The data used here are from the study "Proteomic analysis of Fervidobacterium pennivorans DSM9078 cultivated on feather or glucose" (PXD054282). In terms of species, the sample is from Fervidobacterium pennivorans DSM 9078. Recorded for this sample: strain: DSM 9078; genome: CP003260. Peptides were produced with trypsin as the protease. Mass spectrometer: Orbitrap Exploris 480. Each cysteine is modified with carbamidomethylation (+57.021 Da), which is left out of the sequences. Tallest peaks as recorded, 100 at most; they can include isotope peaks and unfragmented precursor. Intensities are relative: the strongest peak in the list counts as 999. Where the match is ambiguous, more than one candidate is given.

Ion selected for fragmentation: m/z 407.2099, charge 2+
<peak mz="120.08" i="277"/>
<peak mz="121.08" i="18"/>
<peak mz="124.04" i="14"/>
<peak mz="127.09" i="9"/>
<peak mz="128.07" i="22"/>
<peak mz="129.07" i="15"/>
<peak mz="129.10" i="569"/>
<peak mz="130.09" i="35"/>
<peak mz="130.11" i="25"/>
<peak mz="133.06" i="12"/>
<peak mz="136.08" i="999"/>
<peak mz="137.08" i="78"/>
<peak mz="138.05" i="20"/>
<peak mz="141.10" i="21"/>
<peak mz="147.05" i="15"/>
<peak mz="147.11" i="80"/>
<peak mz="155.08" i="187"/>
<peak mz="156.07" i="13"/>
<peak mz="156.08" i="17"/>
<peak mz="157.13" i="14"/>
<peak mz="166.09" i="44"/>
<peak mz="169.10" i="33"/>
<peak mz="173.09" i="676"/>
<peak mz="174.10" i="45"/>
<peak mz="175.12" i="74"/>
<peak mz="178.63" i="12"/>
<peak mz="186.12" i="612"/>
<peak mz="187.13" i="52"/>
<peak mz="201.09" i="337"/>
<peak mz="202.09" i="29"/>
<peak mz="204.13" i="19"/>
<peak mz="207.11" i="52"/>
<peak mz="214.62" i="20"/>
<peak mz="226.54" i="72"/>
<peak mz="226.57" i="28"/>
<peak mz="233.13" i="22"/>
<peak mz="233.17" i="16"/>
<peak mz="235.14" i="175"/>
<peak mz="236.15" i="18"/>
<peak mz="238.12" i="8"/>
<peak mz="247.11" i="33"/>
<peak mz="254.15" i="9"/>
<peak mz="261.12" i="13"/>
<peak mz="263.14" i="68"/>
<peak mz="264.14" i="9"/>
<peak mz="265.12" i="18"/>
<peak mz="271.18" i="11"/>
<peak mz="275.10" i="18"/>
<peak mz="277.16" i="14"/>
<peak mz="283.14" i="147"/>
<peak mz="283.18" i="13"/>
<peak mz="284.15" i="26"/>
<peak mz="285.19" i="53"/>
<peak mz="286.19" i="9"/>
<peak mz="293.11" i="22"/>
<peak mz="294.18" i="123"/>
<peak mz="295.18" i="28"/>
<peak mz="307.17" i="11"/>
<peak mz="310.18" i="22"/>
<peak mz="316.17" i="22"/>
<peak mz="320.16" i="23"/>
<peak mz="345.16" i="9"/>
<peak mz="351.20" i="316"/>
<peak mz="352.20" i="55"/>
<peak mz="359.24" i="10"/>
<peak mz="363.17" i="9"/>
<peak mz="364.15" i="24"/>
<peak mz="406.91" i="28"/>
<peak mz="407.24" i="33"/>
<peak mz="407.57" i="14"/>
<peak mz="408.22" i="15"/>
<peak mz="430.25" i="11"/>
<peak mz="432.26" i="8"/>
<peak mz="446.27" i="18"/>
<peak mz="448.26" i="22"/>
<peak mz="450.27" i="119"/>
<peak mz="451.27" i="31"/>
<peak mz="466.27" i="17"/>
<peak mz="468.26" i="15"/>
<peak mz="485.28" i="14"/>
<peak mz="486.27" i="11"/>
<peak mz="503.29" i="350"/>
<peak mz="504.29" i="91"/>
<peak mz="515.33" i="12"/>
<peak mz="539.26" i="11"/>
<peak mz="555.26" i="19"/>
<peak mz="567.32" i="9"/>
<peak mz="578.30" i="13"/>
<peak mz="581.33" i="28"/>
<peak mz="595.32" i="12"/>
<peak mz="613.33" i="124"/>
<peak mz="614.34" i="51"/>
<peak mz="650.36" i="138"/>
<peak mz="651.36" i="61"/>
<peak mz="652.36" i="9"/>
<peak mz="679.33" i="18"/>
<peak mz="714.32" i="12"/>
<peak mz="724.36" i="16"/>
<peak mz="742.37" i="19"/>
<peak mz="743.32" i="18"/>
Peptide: AEYVGKF
Estimated probability: 99%
Monoisotopic mass: 812.4069 Da
Precursor error: -2.0 ppm
Bond coverage: 6 of 6
Organism: Fervidobacterium pennivorans
Observed mass: 812.405 Da
Termini: one end was not made by the enzyme
Ions assigned:
y1: 166.09
y2: 294.18
y3: 351.20
y4: 450.27
y5: 613.33
y5^2+: 307.17
y6: 742.37
b2: 201.09
b3: 364.15
y2-17: 277.16
y4-18: 432.26
y6-18: 724.36
a2: 173.09
GK internal: 186.12
YV-28 internal: 235.14
YV internal: 263.14
EY-28 internal: 265.12
EY-18 internal: 275.10
VGK internal: 285.19
EY internal: 293.11
YVG internal: 320.16
YVGK internal: 448.26
imm F: 120.08
imm Y: 136.08
imm F iso1: 121.08
imm Y iso1: 137.08
a2 iso1: 174.10
GK internal iso1: 187.13
b2 iso1: 202.09
YV-28 internal iso1: 236.15
YV internal iso1: 264.14
VGK internal iso1: 286.19
y2 iso1: 295.18
y3 iso1: 352.20
y4 iso1: 451.27
y5 iso1: 614.34